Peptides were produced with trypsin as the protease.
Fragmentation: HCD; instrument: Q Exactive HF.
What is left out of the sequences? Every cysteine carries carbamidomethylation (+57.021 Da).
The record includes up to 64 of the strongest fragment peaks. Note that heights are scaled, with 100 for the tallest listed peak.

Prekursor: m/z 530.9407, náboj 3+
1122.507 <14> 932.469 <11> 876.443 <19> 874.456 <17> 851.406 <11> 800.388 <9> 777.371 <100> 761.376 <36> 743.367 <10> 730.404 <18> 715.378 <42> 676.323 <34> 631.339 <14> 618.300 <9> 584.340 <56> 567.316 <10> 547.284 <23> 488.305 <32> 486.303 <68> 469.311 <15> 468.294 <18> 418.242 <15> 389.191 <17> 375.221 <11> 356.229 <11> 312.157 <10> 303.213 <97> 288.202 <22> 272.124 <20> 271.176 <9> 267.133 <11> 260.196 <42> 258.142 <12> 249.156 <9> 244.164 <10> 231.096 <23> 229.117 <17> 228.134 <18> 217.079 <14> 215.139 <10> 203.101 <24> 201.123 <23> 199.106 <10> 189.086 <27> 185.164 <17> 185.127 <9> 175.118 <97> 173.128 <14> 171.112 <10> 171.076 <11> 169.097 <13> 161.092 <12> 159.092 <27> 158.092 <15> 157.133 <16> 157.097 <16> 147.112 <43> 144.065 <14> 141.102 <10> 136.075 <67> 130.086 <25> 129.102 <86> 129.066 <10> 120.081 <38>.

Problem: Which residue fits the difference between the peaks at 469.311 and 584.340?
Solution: The match is asparagine (N) with deamidation: gap 115.029, residue mass 115.027.

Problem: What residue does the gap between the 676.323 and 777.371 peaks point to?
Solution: Observed 101.048, residue mass 101.048, matched to threonine (T).

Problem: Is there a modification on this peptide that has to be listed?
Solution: Reportable modification: yes; deamidation on N6.

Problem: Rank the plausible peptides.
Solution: {"KGVAIN(+0.98)MVTEEDKR": "99%"}

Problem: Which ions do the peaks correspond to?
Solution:
158.092	y1-NH3
169.097	b2-NH3
175.118	y1
228.134	GVA internal
303.213	y2
356.229	b4
389.191	y6(2+)
418.242	y3
469.311	b5
547.284	y4
567.316	b6-NH3
584.340	b6
618.300	y10(2+)
676.323	y5
715.378	b7
777.371	y6
876.443	y7
1122.507	y9

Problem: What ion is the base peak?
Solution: m/z 777.371 is identified as y6, representing the last 6 residues (TEEDKR), charge 1+.

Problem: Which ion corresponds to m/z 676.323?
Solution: m/z 676.323 corresponds to y5, i.e. the last 5 residues (EEDKR), charge 1+.

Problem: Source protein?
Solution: Eukaryotic initiation factor 4A-I (Eif4a1, P60843), residues 369 to 382.